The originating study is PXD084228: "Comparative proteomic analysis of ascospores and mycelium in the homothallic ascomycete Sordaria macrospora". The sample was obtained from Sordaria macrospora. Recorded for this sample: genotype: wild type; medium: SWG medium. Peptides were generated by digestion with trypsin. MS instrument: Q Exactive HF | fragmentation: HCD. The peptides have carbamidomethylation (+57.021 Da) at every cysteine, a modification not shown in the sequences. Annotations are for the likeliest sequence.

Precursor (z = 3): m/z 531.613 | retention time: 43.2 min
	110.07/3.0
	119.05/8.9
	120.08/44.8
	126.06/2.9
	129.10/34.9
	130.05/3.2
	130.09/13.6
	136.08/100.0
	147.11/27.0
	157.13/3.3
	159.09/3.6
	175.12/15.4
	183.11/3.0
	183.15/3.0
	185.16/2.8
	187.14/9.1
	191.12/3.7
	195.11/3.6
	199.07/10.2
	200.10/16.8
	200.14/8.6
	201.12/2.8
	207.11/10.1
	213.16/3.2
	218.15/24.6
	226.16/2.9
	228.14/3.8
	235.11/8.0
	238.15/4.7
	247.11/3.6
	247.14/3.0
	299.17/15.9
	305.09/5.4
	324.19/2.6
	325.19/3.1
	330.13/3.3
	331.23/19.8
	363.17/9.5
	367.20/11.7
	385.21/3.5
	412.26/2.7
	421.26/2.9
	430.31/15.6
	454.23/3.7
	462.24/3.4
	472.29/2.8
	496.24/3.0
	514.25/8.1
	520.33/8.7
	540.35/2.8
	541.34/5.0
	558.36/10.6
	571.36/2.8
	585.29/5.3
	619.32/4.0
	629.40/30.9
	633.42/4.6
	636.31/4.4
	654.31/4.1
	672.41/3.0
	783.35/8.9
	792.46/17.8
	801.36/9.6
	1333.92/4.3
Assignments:
- y1 +K, 147.11
- y2 +A, 218.15
- y3 +L, 331.23
- y4 +V, 430.31
- y5 +Q, 558.36
- y6 +A, 629.40
- y7 +Y, 792.46
- b3 +[+27.9949]-VKE, 385.21
- b4 +E, 514.25
- b5 +A, 585.29
- b7 +SE, 801.36
- y1-H2O, 129.10
- y1-NH3, 130.09
- y2-H2O, 200.14
- y2-NH3, 201.12
- y5-NH3, 541.34
- b2-H2O, 238.15
- b3-H2O, 367.20
- b4-H2O, 496.24
- b6-H2O, 654.31
- b7-H2O, 783.35
- int VL-CO, 185.16
- int AQ, 200.10
- int YA-CO, 207.11
- int VL, 213.16
- int QV, 228.14
- int YA, 235.11
- int AQV, 299.17
- int EEA, 330.13
- int YAQ, 363.17
- int AQVL, 412.26
- int YAQV, 462.24
- imm(Y), 136.08
Best hit: [+27.9949]-VKEEASEYAQVLAK
ID confidence: highly likely, 85%
Could also be: none of these (less likely, 15%)
Mods: formylation on the N-terminus
Molecular formula: C70H113N17O25
Monoisotopic mass: 1591.8094 Da
Matched intensity: 71%
Bond coverage: 10 of 13
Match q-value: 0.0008
Protein match: 40S ribosomal protein S6 (SMACR_06262, A0A8S8ZJN1)
Protein positions: 185-198
Order not shown by the fragments: V1-E3, S6-E7